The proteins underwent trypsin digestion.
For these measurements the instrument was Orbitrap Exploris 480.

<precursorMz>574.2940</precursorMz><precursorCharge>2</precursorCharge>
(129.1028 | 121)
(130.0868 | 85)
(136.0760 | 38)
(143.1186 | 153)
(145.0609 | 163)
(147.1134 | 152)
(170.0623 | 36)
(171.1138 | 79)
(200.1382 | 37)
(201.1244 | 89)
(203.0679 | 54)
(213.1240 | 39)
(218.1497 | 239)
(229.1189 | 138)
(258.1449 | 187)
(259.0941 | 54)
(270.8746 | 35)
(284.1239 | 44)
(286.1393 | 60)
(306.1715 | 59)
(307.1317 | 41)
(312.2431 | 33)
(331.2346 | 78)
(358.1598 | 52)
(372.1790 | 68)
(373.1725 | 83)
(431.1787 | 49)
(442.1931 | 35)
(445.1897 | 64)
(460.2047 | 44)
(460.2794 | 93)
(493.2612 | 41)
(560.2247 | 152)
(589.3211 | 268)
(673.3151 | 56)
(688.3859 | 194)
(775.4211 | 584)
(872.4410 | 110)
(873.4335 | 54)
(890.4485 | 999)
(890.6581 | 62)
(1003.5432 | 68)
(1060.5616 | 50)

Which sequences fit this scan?
SGLDSVEEIAK
Estimated probability: 99%

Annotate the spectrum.
147.1134: y1; 218.1497: y2; 331.2346: y3; 460.2794: y4; 589.3211: y5; 688.3859: y6; 775.4211: y7; 890.4485: y8; 1003.5432: y9; 1060.5616: y10; 145.0609: b2; 258.1449: b3; 373.1725: b4; 460.2047: b5; 129.1028: y1-H2O; 130.0868: y1-NH3; 200.1382: y2-H2O; 201.1244: y2-NH3; 872.4410: y8-H2O; 493.2612: y9-H2O(2+); 442.1931: b5-H2O; 143.1186: GL-CO internal; 171.1138: GL internal; 203.0679: DS internal; 229.1189: LD internal; 259.0941: EE internal; 286.1393: GLD internal; 358.1598: VEE internal; 372.1790: EEI internal; 431.1787: DSVE internal

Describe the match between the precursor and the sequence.
Theoretical m/z 574.2957; mass error -2.9 ppm.